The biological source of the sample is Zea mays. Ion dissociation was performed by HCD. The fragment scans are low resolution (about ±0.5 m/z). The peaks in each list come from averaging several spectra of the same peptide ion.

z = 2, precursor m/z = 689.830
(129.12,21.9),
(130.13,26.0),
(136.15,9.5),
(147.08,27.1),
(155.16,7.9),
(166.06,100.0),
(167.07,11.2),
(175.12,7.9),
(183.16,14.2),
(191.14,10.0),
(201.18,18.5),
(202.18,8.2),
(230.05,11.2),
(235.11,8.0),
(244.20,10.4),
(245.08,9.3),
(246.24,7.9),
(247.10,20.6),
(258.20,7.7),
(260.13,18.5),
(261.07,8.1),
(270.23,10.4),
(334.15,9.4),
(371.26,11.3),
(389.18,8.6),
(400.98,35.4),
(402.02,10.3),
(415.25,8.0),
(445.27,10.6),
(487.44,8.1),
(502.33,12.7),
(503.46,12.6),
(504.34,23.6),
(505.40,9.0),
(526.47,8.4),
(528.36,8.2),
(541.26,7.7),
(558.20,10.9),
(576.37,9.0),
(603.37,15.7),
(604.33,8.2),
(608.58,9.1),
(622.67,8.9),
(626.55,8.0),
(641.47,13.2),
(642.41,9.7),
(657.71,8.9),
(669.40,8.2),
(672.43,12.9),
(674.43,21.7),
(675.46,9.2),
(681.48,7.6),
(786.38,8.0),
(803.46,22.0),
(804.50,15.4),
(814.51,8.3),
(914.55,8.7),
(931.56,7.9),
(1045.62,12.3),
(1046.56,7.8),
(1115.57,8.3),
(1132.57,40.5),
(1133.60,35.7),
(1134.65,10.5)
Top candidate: VM(+15.99)SNQEAVDEIK
Chance of being right: 99%
Elemental formula: C56H95N15O23S; Backbone bonds with an ion: 10 of 11; Order not fixed by the main ion series: V1-M2
Matched peaks:
(129.12,21.9) = y1-H2O+,
(130.13,26.0) = y1-NH3+,
(136.15,9.5) = none,
(147.08,27.1) = y1+,
(155.16,7.9) = none,
(166.06,100.0) = none,
(167.07,11.2) = none,
(175.12,7.9) = none,
(183.16,14.2) = none,
(191.14,10.0) = none,
(201.18,18.5) = none,
(202.18,8.2) = none,
(230.05,11.2) = none,
(235.11,8.0) = none,
(244.20,10.4) = none,
(245.08,9.3) = none,
(246.24,7.9) = none,
(247.10,20.6) = b2+,
(258.20,7.7) = none,
(260.13,18.5) = y2+,
(261.07,8.1) = none,
(270.23,10.4) = none,
(334.15,9.4) = b3+,
(371.26,11.3) = y3-H2O+,
(389.18,8.6) = y3+,
(400.98,35.4) = none,
(402.02,10.3) = none,
(415.25,8.0) = none,
(445.27,10.6) = none,
(487.44,8.1) = none,
(502.33,12.7) = none,
(503.46,12.6) = none,
(504.34,23.6) = y4+,
(505.40,9.0) = y4+ M+1,
(526.47,8.4) = none,
(528.36,8.2) = none,
(541.26,7.7) = none,
(558.20,10.9) = b5-H2O+,
(576.37,9.0) = b5+,
(603.37,15.7) = y5+,
(604.33,8.2) = y5+ M+1,
(608.58,9.1) = none,
(622.67,8.9) = none,
(626.55,8.0) = none,
(641.47,13.2) = none,
(642.41,9.7) = none,
(657.71,8.9) = none,
(669.40,8.2) = none,
(672.43,12.9) = none,
(674.43,21.7) = y6+,
(675.46,9.2) = y6+ M+1,
(681.48,7.6) = none,
(786.38,8.0) = y7-NH3+,
(803.46,22.0) = y7+,
(804.50,15.4) = none,
(814.51,8.3) = none,
(914.55,8.7) = none,
(931.56,7.9) = y8+,
(1045.62,12.3) = y9+,
(1046.56,7.8) = y9+ M+1,
(1115.57,8.3) = y10-NH3+,
(1132.57,40.5) = y10+,
(1133.60,35.7) = y10+ M+1,
(1134.65,10.5) = none